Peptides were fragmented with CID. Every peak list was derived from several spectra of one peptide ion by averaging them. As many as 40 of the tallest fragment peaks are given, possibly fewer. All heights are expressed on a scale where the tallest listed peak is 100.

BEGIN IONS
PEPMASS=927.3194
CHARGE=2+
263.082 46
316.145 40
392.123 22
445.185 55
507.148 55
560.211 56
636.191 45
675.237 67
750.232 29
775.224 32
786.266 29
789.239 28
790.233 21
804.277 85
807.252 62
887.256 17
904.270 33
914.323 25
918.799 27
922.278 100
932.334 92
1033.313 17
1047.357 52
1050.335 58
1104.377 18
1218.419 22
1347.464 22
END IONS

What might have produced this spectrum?
#1 SEVEDDEQDGNEDEDE, 0.99

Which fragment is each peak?
263.082 -> y2; 316.145 -> b3; 392.123 -> y3; 445.185 -> b4; 507.148 -> y4; 560.211 -> b5; 636.191 -> y5; 675.237 -> b6; 750.232 -> y6; 786.266 -> b7-H2O; 789.239 -> y7-H2O; 790.233 -> y7-NH3; 804.277 -> b7; 807.252 -> y7; 904.270 -> y8-H2O; 914.323 -> b8-H2O; 918.799 -> precursor-NH3 2+; 922.278 -> y8; 932.334 -> b8; 1033.313 -> y9-NH3; 1047.357 -> b9; 1050.335 -> y9; 1104.377 -> b10; 1218.419 -> b11; 1347.464 -> b12

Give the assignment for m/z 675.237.
mz=675.237; ion=b6; description=the first 6 residues (SEVEDD), charge 1+

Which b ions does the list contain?
b3, b4, b5, b6, b7, b8, b9, b10, b11 and b12.